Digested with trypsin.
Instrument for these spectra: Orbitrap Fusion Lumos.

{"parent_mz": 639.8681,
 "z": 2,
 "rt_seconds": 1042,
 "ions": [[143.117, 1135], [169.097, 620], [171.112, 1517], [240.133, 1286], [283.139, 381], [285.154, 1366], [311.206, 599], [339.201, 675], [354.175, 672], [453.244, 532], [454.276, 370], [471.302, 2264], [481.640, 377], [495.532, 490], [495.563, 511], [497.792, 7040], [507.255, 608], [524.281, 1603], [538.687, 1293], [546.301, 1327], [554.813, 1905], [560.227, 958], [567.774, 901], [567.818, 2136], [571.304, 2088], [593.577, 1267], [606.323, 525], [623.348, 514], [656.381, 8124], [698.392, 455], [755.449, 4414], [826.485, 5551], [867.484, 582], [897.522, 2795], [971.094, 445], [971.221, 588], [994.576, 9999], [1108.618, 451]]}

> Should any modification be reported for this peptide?
No modifications to list.

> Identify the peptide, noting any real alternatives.
GLNPAAVGQPARK, probability 99%

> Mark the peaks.
471.30 [y4], 656.38 [y6], 755.45 [y7], 826.49 [y8], 897.52 [y9], 994.58 [y10], 497.79 [y10 2+], 1108.62 [y11], 554.81 [y11 2+], 171.11 [b2], 285.15 [b3], 453.24 [b5], 524.28 [b6], 623.35 [b7], 454.28 [y4-NH3], 546.30 [y11-NH3 2+], 507.26 [b6-NH3], 606.32 [b7-NH3], 143.12 [a2], 169.10 [internal PA], 240.13 [internal PAA], 283.14 [internal NPA], 339.20 [internal PAAV], 354.18 [internal NPAA]

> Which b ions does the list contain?
b2, b3, b5, b6 and b7.

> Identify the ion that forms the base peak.
The annotation at m/z 994.576 is y10, which stands for the last 10 residues (PAAVGQPARK), charge 1+.

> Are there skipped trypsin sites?
1 (after R12).